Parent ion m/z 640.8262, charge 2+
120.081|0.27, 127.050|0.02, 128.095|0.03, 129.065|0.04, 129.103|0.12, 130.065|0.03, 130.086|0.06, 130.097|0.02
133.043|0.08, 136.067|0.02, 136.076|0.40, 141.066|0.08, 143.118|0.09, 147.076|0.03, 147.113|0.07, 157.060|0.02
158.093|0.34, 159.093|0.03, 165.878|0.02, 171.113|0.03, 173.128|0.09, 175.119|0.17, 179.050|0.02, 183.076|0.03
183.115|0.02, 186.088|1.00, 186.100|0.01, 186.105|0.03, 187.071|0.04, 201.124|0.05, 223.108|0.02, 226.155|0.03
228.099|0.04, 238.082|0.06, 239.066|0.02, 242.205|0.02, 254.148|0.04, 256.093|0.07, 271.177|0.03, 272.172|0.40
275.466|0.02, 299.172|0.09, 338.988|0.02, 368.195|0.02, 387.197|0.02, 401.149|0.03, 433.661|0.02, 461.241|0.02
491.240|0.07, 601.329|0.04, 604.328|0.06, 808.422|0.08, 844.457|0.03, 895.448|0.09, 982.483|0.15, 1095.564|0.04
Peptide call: (cam)-AGLSSGFIGC(cam)VR [good, 85%]
Modifications: carbamidomethylation on the N-terminus and carbamidomethylation on C10
Formula: C54H89N17O17S
Theoretical neutral mass: 1279.6343 Da
Error: +2.8 ppm
Bonds covered: 8 of 11
Source protein: Basement membrane-specific heparan sulfate proteoglycan core protein (HSPG2, P98160)
Position in protein: 3810-3821
Organism: Homo sapiens
Measured neutral mass: 1279.638 Da
Fragment annotation: 175.12 = y1 | 491.24 = y4 | 604.33 = y5 | 808.42 = y7 | 895.45 = y8 | 982.48 = y9 | 1095.56 = y10 | 129.07 = b1 | 186.09 = b2 | 299.17 = b3 | 368.20 = b4-H2O | 158.09 = a2 | 271.18 = a3 | 143.12 = GL-CO internal | 171.11 = GL internal | 173.13 = LS-CO internal | 183.12 = LS-H2O internal | 201.12 = LS internal | 120.08 = F immonium | 133.04 = C(cam) immonium

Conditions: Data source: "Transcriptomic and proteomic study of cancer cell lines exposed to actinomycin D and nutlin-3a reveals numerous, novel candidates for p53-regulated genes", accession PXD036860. The sample material stems from Homo sapiens. Recorded for this sample: strain: A549; time: 48 h; medium: DMEM + 10% FBS 24 h, then serum-free DMEM 24 h. The peptides come from proteins digested with trypsin. These are HCD spectra acquired on Q Exactive.